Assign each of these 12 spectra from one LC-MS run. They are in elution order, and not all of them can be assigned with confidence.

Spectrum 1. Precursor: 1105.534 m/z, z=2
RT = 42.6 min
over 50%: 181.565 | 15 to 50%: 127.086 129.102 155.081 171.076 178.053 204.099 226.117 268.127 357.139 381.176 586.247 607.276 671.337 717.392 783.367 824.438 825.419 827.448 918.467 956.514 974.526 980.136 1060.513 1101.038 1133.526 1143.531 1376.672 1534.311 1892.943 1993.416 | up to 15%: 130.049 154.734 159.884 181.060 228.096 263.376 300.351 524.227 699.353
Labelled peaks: no ion series assigned
Possible identities: not identified

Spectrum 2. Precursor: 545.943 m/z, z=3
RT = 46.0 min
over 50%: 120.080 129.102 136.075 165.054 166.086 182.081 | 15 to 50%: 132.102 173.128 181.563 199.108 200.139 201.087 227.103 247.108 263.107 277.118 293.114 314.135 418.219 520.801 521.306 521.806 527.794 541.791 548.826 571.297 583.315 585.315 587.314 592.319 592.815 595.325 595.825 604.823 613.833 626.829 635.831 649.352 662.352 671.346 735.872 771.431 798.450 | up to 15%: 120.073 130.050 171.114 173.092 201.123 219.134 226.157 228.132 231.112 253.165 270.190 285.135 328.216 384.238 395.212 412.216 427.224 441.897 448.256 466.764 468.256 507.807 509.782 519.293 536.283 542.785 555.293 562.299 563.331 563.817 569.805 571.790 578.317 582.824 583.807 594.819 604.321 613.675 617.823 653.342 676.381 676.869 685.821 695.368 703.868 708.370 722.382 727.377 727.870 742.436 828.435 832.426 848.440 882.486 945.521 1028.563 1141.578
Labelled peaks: 120.08 = immonium F; 166.09 = y1; 253.17 = b2-NH3; 270.19 = b2; 277.12 = y2-H2O; 541.79 = b9²⁺; 583.32 = b10-H2O²⁺; 583.81 = b10-NH3²⁺; 592.32 = b10²⁺; 626.83 = b11-H2O²⁺; 635.83 = b11²⁺; 662.35 = b12-H2O²⁺; 671.35 = b12²⁺; 735.87 = b13²⁺; 798.45 = b7; 945.52 = b8
Possible identities:
1. LRKEGVDFHTSAEF (0.98)

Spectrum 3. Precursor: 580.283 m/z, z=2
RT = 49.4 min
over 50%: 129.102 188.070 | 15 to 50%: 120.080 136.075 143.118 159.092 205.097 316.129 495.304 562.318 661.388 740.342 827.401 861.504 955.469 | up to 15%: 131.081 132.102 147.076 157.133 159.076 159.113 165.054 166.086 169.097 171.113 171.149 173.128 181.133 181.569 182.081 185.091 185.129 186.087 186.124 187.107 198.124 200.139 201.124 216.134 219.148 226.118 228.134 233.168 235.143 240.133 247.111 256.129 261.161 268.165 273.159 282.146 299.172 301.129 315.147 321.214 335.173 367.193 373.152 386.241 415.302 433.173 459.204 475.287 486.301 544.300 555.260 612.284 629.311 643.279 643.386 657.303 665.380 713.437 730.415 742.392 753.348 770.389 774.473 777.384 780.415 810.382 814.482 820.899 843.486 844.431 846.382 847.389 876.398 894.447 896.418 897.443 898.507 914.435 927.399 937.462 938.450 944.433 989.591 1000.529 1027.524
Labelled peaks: 159.09 = immonium W; 198.12 = b2-H2O; 205.10 = y1; 216.13 = b2; 240.13 = b5-H2O²⁺; 282.15 = int(SPP); 299.17 = int(IGQ); 315.15 = y2-H2O; 316.13 = y2-NH3; 373.15 = y3-NH3; 459.20 = int(C(+57.02)IGQ); 555.26 = int(PPSC(+57.02)I); 612.28 = int(PPSC(+57.02)IG); 629.31 = a6; 657.30 = b6; 742.39 = a7; 770.39 = b7; 810.38 = b8-NH3; 827.40 = b8; 847.39 = y7; 927.40 = y8-NH3; 937.46 = b9-H2O; 938.45 = b9-NH3; 944.43 = y8; 955.47 = b9
Possible identities:
1. KSPPSC(+57.02)IGQW (0.98)

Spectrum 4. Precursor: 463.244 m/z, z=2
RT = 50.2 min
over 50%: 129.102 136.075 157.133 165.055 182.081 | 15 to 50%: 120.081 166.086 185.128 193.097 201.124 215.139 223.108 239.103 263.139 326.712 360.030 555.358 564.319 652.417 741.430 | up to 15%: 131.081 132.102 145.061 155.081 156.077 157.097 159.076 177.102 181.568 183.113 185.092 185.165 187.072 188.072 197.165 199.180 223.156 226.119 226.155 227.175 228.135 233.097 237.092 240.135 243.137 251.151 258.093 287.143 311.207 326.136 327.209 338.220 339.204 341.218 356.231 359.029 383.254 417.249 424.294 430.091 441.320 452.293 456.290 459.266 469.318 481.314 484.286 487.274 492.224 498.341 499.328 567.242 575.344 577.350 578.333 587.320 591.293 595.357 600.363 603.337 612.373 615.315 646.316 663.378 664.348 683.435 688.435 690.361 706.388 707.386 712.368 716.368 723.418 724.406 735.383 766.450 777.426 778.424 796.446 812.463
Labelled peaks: 136.08 = immonium Y; 182.08 = y1; 226.12 = b2-NH3; 226.16 = b4-H2O²⁺; 239.10 = y2; 326.14 = y3; 338.22 = b3-H2O; 339.20 = b3-NH3; 341.22 = int(NLI); 356.23 = b3; 441.32 = a4; 452.29 = b4-NH3; 469.32 = b4; 600.36 = b5
Possible identities:
1. KNLIMSGY (0.90)

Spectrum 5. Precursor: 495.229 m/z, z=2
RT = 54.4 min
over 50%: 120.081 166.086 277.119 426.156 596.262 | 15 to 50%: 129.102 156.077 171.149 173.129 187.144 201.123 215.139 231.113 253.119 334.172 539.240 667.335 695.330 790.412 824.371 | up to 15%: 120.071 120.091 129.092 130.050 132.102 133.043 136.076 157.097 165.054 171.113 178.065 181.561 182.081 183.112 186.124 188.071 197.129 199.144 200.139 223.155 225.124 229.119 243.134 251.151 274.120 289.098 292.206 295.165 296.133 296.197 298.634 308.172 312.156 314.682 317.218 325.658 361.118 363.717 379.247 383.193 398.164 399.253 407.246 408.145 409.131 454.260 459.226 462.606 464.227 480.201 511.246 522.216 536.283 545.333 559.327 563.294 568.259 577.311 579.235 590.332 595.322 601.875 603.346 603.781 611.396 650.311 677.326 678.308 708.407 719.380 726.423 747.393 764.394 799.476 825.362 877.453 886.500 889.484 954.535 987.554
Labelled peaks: 120.08 = immonium F; 129.10 = int(GV-CO); 133.04 = a1; 157.10 = int(GV); 166.09 = y1; 171.11 = int(IG); 201.12 = int(VE-CO); 223.16 = int(HI-CO); 229.12 = int(VE); 251.15 = int(HI); 277.12 = y2-H2O; 289.10 = b2; 298.63 = b5²⁺; 308.17 = int(HIG); 398.16 = a3; 408.15 = b3-H2O; 409.13 = b3-NH3; 426.16 = b3; 511.25 = a4; 522.22 = b4-NH3; 539.24 = b4; 579.24 = b5-NH3; 596.26 = b5; 667.34 = a6; 677.33 = b6-H2O; 678.31 = b6-NH3; 695.33 = b6; 824.37 = b7
Possible identities:
1. C(+57.02)QHIGVEF (0.95)

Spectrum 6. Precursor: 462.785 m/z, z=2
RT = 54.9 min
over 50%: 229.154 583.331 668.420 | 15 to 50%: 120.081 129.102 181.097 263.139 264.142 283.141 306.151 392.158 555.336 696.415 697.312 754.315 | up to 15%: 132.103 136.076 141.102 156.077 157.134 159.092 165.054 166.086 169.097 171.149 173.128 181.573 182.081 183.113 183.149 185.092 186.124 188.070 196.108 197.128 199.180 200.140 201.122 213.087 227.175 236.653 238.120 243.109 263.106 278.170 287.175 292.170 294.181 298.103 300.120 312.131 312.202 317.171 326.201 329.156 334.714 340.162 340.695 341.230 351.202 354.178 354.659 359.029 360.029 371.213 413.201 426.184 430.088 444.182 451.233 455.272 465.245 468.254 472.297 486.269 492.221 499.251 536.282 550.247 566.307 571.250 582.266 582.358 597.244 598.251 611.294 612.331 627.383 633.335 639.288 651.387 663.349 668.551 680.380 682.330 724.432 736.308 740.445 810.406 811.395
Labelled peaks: 132.10 = y1; 157.13 = a2; 229.15 = y2; 292.17 = b5²⁺; 341.23 = b3; 455.27 = b4; 555.34 = a5; 566.31 = b5-NH3; 583.33 = b5; 668.42 = a6; 696.42 = b6; 740.45 = y6
Possible identities:
1. AIRNQLPL (0.95)
Likely also present: GDRYFDPANGKF/3 at m/z 462.89, with 166.09 = y1; 294.18 = y2; 329.16 = b3; 351.20 = y3; 465.25 = y4; 492.22 = b4; 536.28 = y5; 633.34 = y6; 639.29 = b5; 754.32 = b6

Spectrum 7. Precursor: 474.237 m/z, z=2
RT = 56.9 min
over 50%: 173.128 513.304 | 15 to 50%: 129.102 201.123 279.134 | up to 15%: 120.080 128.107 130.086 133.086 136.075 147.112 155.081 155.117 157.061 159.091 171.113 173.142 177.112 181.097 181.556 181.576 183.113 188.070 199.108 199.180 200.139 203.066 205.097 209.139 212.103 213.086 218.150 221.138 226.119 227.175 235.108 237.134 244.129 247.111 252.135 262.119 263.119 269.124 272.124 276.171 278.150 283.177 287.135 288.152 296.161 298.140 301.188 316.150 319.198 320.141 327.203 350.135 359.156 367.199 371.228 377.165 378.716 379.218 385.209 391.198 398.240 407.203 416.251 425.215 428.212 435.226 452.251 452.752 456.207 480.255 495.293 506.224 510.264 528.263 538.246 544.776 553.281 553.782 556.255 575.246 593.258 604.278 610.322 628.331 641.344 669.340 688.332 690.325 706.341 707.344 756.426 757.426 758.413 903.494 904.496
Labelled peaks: no ion series assigned
Possible identities: none found

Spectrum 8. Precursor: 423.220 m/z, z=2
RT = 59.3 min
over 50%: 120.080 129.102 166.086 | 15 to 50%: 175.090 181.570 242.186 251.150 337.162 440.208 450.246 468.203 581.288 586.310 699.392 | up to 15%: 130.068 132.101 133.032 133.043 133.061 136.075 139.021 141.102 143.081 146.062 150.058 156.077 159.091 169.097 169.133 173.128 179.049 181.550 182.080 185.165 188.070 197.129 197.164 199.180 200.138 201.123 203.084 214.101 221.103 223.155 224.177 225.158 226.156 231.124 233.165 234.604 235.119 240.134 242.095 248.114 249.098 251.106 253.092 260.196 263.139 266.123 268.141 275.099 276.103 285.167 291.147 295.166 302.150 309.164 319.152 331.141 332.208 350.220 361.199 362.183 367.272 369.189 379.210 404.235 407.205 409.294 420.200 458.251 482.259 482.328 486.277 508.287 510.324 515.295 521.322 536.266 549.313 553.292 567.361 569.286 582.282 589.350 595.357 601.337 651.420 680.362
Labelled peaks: no ion series assigned
Possible identities: not identified

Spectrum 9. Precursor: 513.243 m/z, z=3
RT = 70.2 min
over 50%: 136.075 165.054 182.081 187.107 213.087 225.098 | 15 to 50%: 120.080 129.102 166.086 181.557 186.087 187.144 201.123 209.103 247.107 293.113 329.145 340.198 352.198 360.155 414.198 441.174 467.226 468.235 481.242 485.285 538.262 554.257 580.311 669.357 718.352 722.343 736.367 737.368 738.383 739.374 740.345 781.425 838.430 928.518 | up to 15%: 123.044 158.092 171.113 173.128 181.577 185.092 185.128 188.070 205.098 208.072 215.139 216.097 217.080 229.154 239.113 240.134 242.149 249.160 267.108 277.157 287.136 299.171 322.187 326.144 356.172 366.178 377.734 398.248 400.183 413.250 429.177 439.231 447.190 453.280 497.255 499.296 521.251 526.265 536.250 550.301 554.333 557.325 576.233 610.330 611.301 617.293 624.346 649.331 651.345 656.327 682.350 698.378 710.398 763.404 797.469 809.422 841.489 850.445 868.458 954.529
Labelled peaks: 120.08 = immonium F; 136.08 = immonium Y; 182.08 = y1; 225.10 = b2; 293.11 = y2-H2O; 326.14 = b3; 360.16 = int(PDF); 441.17 = b4; 447.19 = int(PDFS); 467.23 = int(HTDI); 497.26 = b9²⁺; 526.27 = a5; 536.25 = b5-H2O; 554.26 = b5; 576.23 = int(PDFSE); 682.35 = b6; 763.40 = b7-H2O; 781.43 = b7
Possible identities:
1. SHTDIKVPDFSEY (0.99)

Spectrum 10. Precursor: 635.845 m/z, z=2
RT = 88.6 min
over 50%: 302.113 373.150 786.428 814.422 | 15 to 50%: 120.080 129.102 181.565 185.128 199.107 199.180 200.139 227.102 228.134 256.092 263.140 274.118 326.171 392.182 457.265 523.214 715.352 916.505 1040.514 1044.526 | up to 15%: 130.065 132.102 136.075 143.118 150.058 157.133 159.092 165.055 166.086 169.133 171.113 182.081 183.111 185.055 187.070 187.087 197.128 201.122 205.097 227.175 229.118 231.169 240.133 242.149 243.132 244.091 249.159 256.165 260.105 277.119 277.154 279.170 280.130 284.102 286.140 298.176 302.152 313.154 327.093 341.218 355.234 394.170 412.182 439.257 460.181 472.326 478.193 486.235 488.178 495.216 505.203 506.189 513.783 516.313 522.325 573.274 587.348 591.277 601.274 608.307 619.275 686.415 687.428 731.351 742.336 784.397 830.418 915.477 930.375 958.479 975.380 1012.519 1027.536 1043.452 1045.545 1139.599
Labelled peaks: 132.10 = y1; 231.17 = y2; 439.26 = y4-H2O; 457.27 = y4; 715.35 = b6; 786.43 = a7; 814.42 = b7; 1012.52 = a9; 1040.51 = b9
Possible identities:
1. C(+57.02)RVELGVPEVL (0.50)

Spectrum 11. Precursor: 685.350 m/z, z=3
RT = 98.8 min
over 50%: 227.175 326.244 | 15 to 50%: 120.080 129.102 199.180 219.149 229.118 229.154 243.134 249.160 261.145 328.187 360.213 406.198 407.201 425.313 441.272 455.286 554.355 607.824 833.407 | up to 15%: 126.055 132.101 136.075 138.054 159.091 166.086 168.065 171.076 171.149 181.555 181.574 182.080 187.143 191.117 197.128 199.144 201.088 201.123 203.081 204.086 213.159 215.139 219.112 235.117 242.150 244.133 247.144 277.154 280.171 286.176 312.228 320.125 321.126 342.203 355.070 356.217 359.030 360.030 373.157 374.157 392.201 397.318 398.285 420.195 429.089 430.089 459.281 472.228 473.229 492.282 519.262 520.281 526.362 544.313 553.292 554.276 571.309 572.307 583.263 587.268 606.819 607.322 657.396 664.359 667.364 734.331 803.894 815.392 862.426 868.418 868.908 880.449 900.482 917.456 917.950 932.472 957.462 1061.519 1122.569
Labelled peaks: 120.08 = immonium F; 132.10 = y1; 219.15 = a2; 243.13 = y2-H2O; 247.14 = b2; 261.15 = y2; 734.33 = b6; 815.39 = b7-H2O; 833.41 = b7; 862.43 = y7-H2O; 880.45 = y7; 932.47 = b8; 1061.52 = b9; 1122.57 = y9
Possible identities:
1. FVDEKDVVEINEKFTEL (0.99)

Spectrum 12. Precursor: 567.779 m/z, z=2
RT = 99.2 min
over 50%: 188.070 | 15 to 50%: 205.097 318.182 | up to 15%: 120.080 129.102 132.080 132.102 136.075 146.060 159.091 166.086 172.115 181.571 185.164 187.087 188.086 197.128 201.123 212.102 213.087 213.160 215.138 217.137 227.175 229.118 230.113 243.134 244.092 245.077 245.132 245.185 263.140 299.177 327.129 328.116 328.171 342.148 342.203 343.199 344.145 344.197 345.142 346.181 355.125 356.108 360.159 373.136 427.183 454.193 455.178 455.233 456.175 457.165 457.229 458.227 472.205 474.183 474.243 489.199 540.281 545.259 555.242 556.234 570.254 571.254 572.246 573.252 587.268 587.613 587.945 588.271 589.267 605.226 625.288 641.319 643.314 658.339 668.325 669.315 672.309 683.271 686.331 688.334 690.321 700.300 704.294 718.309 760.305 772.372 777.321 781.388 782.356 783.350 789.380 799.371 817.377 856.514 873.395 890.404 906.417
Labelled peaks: 159.09 = immonium W; 187.09 = y1-H2O; 205.10 = y1; 217.14 = a2; 245.13 = b2; 318.18 = y2; 327.13 = int(TQD-H2O); 328.17 = b3-H2O; 342.20 = int(EVL); 343.20 = int(LTQ); 344.15 = int(DEV); 345.14 = int(TQD); 346.18 = b3; 355.13 = int(QDE-H2O); 373.14 = int(QDE); 457.23 = int(DEVL); 458.23 = int(LTQD); 472.21 = int(QDEV); 474.18 = int(TQDE); 474.24 = b4; 571.25 = b5-H2O; 572.25 = b5-NH3; 589.27 = b5; 643.31 = y5-H2O; 700.30 = b6-H2O; 718.31 = b6; 789.38 = y6; 799.37 = b7-H2O; 817.38 = b7; 873.40 = y7-NH3
Possible identities:
1. MLTQDEVLW (0.98)

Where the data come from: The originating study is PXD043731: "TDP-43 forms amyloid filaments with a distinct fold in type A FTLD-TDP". The sample originates from Homo sapiens. The study determines cryo-EM structures of assembled TDP-43 filaments from prefrontal cortex of individuals with type A FTLD-TDP. Mass spectrometry of the sarkosyl-insoluble, pronase-treated filament fraction was used to identify post-translational modifications of assembled TDP-43. The two runs are STAGE-tip fractions of chymotryptic digests; there is no control group. The enzyme used for digestion was chymotrypsin. The mass spectrometer used was Orbitrap Eclipse, with HCD as the fragmentation method.